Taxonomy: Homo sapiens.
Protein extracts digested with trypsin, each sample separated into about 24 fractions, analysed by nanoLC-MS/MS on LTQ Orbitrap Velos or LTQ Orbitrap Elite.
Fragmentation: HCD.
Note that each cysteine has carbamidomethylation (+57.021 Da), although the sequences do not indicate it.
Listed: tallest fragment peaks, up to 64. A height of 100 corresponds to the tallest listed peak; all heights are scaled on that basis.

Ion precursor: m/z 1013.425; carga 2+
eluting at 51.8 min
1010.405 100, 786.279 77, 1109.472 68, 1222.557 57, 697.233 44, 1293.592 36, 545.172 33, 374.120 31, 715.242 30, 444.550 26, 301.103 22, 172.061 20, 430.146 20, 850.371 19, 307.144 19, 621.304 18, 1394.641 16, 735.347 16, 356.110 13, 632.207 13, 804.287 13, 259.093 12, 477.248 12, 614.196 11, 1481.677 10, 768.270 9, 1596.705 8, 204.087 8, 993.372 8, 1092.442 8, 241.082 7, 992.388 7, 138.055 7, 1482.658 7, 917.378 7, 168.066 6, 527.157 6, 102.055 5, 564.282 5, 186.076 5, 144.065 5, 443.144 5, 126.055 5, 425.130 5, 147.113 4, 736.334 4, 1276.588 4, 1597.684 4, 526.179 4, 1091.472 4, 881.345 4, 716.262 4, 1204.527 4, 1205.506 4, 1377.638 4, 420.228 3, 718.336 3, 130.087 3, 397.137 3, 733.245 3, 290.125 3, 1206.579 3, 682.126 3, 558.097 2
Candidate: [Acetyl]-EEEDSTALVCDNGSGLCK
Conf.: 99%
Mods: acetylation on the N-terminus
Elemental formula: C79H128N22O36S2
Calculated mass: 2024.8303 Da
Explained intensity: 80%
Cleavages seen: 17 of 17
Protein: Actin, aortic smooth muscle (ACTA2, P62736)
Position in protein: 3-20
Species: Homo sapiens
Precursor neutral mass: 2024.835 Da
Order not shown by the fragments: none
Peaks accounted for:
1010.405 100 y9, 786.279 77 b7-H2O, 1109.472 68 y10, 1222.557 57 y11, 697.233 44 ?, 1293.592 36 y12, 545.172 33 b4, 374.120 31 int EED, 715.242 30 b6-H2O, 444.550 26 ?, 301.103 22 b2, 172.061 20 b1, 430.146 20 b3, 850.371 19 y8, 307.144 19 y2, 621.304 18 y6, 1394.641 16 y13, 735.347 16 y7, 356.110 13 int EED-H2O, 632.207 13 b5, 804.287 13 b7, 259.093 12 int EE, 477.248 12 y4, 614.196 11 b5-H2O, 1481.677 10 y14, 768.270 9 ?, 1596.705 8 y15, 204.087 8 ?, 993.372 8 y9-NH3, 1092.442 8 y10-NH3, 241.082 7 int EE-H2O, 992.388 7 y9-H2O, 138.055 7 ?, 1482.658 7 ?, 917.378 7 b8, 168.066 6 ?, 527.157 6 b4-H2O, 102.055 5 Imm-E, 564.282 5 y5, 186.076 5 ?, 144.065 5 a1, 443.144 5 ?, 126.055 5 ?, 425.130 5 ?, 147.113 4 y1, 736.334 4 ?, 1276.588 4 ?, 1597.684 4 ?, 526.179 4 ?, 1091.472 4 y10-H2O, 881.345 4 ?, 716.262 4 ?, 1204.527 4 ?, 1205.506 4 ?, 1377.638 4 ?, 420.228 3 y3, 718.336 3 ?, 130.087 3 y1-NH3, 397.137 3 ?, 733.245 3 ?, 290.125 3 ?, 1206.579 3 ?, 682.126 3 ?, 558.097 2 ?